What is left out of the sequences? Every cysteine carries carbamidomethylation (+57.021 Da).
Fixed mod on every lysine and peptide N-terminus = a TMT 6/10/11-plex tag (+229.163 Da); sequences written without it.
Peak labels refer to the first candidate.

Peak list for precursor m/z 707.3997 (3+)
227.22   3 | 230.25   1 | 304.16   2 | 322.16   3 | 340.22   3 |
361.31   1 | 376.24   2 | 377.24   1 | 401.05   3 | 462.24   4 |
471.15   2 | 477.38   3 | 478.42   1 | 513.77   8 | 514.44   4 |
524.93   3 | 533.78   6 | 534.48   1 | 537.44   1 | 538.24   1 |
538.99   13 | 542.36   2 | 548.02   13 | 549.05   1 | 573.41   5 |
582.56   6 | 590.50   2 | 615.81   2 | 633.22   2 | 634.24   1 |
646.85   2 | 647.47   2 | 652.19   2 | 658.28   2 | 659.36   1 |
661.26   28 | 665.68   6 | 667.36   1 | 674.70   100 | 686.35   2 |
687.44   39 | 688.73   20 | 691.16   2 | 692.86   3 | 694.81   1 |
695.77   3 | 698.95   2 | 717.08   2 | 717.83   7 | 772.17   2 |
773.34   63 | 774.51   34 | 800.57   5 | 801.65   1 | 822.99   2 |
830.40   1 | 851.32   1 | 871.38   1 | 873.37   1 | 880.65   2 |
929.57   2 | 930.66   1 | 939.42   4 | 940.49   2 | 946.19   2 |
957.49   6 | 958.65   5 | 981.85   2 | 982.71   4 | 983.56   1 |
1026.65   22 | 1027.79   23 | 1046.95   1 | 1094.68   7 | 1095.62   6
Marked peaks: {"376.24": "y1 +K", "477.38": "y2 +T", "687.44": "y4 +PL", "800.57": "y5 +L", "929.57": "y6 +E", "1026.65": "y7 +P", "513.77": "y7 2+", "582.56": "y8 2+ +H", "674.70": "y10 2+ +PS", "462.24": "b2 +MT", "658.28": "b4 +PV", "773.34": "b5 +D", "957.49": "b7 +PS", "1094.68": "b8 +H", "548.02": "b8 2+", "661.26": "b10 2+ +PE", "538.99": "b8-H2O 2+", "478.42": "y2 13C", "659.36": "b4 13C", "774.51": "b5 13C", "801.65": "y5 13C", "930.66": "y6 13C", "1095.62": "b8 13C"}
Candidate: MTPVDPSHPELPLTK
Certainty: 99%
Matched intensity: 70% | Taxon: Paratrimastix pyriformis | Measured neutral mass: 2119.177 Da | Order not shown by the fragments: M1-T2, P3-V4, P6-S7, P12-L13

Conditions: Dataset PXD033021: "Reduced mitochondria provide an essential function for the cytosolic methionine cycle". The sample derives from Paratrimastix pyriformis. The sample: material: cells; tmt channels: differential centrifugation subcellular fractions (LOPIT). The digest was prepared with trypsin. Mass spectrometer: Orbitrap Fusion. Fragmentation method: CID. The fragment scans are low resolution (about ±0.5 m/z).